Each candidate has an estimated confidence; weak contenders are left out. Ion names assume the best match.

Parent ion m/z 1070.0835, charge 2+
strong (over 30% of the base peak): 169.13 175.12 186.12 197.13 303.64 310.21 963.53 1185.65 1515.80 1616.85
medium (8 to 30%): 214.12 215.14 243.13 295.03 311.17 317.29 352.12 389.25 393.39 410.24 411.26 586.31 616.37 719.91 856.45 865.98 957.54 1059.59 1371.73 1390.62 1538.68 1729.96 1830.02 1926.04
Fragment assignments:
| m/z | ion |
|---|---|
| 169.13 | internal-VP-28 |
| 175.12 | y1 |
| 186.12 | a2 |
| 197.13 | internal-VP |
| 214.12 | b2 |
| 215.14 | internal-IT |
| 310.21 | internal-PVI |
| 311.17 | b3 |
| 389.25 | y3 |
| 410.24 | b4 |
| 411.26 | internal-PVIT |
| 616.37 | y5 |
| 957.54 | y8 |
| 963.53 | y17^2 |
| 1185.65 | y10 |
| 1371.73 | y11 |
| 1515.80 | y13 |
| 1616.85 | y14 |
| 1729.96 | y15 |
| 1926.04 | y17 |
Ranked matches:
1. NVPVITGSK[Carboxymethyl]DLQNVNITLR	75%
Neutral mass: 2138.152 Da

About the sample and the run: Organisms in this study: Caenorhabditis elegans and Homo sapiens. The enzyme used for digestion was trypsin. Instrument: Q Exactive HF (fragmentation by HCD).